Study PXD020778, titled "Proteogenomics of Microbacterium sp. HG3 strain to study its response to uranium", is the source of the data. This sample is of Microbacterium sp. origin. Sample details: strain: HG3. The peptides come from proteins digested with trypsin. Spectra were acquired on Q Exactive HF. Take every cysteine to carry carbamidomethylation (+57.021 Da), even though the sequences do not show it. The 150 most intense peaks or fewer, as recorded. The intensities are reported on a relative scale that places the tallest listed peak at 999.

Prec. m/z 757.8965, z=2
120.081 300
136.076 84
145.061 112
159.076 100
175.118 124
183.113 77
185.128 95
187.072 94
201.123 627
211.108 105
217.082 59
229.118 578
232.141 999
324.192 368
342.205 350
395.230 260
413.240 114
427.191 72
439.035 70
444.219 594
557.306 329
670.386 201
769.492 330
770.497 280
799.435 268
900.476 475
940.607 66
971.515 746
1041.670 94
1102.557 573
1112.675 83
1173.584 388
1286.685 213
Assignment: EVLAMATELLPDGR - near certain
Modifications: none
Molecular formula: C65H111N17O22S
Monoisotopic mass: 1513.7810 Da
Precursor mass error: -1.7 ppm
Explained intensity: 81%
Bond coverage: 11 of 13
Measured neutral mass: 1513.778 Da
Interpreted peaks: 175.118 y1, 185.128 int. LA, 201.123 a2, 211.108 b2-H2O, 229.118 b2, 232.141 y2, 324.192 b3-H2O, 342.205 b3, 395.230 b4-H2O, 413.240 b4, 427.191 y4-NH3, 444.219 y4, 557.306 y5, 670.386 y6, 799.435 y7, 900.476 y8, 971.515 y9, 1102.557 y10, 1173.584 y11, 1286.685 y12